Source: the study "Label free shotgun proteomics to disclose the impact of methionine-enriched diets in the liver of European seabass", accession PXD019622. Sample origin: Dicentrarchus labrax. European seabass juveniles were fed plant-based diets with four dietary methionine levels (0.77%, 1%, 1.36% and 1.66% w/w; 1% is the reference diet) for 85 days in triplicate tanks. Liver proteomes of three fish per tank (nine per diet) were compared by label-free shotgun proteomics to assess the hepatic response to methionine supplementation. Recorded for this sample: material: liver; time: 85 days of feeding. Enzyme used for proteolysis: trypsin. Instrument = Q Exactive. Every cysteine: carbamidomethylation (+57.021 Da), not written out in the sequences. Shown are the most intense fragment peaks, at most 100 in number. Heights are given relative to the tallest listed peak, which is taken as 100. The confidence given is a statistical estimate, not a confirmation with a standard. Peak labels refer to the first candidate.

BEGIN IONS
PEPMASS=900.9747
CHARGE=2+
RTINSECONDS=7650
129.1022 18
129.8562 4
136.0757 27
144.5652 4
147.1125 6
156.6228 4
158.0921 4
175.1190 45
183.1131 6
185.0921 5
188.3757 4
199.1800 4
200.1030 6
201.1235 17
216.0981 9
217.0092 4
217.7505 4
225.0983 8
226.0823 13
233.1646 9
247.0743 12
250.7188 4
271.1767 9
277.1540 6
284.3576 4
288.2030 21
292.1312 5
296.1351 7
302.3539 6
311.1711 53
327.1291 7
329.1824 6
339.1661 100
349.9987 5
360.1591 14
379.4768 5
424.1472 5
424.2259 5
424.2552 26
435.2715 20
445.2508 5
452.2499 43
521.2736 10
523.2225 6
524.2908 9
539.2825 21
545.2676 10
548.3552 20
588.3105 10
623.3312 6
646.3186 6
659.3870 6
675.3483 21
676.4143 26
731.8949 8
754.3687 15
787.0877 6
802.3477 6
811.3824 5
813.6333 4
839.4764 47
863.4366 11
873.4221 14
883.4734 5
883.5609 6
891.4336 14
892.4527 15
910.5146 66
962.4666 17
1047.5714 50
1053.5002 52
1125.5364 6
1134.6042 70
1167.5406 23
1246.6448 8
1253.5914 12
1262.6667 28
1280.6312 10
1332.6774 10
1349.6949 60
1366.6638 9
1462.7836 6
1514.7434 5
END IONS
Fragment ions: b3 at 339.1661, y9 at 1134.6042, y7 at 910.5146, y11 at 1349.6949, a3 at 311.1711, y8 at 1047.5714, y6 at 839.4764, y1 at 175.1190, b4 at 452.2499, y10 at 1262.6667, Y immonium at 136.0757, a4 at 424.2552, y5 at 676.4143, y2 at 288.2030, b5 at 539.2825, y11++ at 675.3483, y4 at 548.3552, y3 at 435.2715, b9 at 962.4666, internal LS at 201.1235, prec-NH3++ at 892.4527, b7 at 754.3687, b8-H2O at 873.4221, b8 at 891.4336, b2 at 226.0823, b11 at 1253.5914, a8 at 863.4366, y11-NH3 at 1332.6774, b5-H2O at 521.2736, y8++ at 524.2908, internal SQ at 216.0981, b12 at 1366.6638, y2-NH3 at 271.1767, y12++ at 731.8949, internal SH at 225.0983, internal SHA at 296.1351, internal LSQ at 329.1824, b10 at 1125.5364, y12 at 1462.7836, y5-NH3 at 659.3870, internal LS-H2O at 183.1131, internal YQ at 292.1312, y1-NH3 at 158.0921
Suggested sequence: (-17.03)-QNLLSQSHAYQLFLR
Probability: 99%
Modifications: cyclisation to pyroglutamate on the N-terminus | Formula: C82H125N23O23 | Theoretical neutral mass: 1799.9319 Da | Share of listed intensity explained: 76% | Bond coverage: 13 of 14 | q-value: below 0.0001 | Precursor neutral mass: 1799.935 Da | Residues whose order the peaks leave open: Q1-N2